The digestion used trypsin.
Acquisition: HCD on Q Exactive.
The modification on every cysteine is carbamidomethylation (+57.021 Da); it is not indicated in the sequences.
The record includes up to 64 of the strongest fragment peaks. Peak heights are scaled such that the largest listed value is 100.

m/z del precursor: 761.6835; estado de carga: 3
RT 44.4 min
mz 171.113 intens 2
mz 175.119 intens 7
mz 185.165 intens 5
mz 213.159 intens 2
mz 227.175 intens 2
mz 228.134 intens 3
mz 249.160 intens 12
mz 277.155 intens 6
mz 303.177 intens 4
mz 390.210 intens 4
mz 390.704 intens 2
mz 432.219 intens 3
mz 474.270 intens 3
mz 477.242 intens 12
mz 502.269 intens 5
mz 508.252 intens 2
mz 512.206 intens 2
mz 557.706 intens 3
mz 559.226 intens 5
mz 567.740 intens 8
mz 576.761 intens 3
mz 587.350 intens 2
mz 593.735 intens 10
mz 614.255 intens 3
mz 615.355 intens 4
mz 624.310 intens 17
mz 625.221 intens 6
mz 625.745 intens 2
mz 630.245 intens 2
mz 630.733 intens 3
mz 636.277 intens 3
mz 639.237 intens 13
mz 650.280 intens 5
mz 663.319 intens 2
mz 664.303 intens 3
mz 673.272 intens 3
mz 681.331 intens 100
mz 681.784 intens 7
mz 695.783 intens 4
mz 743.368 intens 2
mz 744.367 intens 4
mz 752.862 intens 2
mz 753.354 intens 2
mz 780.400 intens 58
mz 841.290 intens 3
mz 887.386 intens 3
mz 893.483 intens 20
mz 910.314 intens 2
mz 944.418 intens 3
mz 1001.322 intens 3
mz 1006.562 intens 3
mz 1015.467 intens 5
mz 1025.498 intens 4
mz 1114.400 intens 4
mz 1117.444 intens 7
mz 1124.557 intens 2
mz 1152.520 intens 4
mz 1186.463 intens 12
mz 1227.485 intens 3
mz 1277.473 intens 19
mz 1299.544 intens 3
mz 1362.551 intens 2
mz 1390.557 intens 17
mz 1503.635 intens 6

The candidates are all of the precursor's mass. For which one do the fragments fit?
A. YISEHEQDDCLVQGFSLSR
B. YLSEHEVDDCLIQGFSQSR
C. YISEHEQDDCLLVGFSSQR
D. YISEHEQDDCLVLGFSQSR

YISEHEQDDCLLVGFSSQR, option C.

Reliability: 99%
Annotation:
175.119: y(1)
303.177: y(2)
390.210: y(3)
477.242: y(4)
624.310: y(5)
681.331: y(6)
780.400: y(7)
390.704: y(7)^2
893.483: y(8)
1006.562: y(9)
277.155: b(2)
887.386: b(7)
1117.444: b(9)
559.226: b(9)^2
1277.473: b(10)
639.237: b(10)^2
1390.557: b(11)
695.783: b(11)^2
1503.635: b(12)
663.319: y(6)-H2O
664.303: y(6)-NH3
630.733: b(10)-NH3^2
249.160: a(2)
185.165: int(LV-CO)
213.159: int(LV)
227.175: int(LL)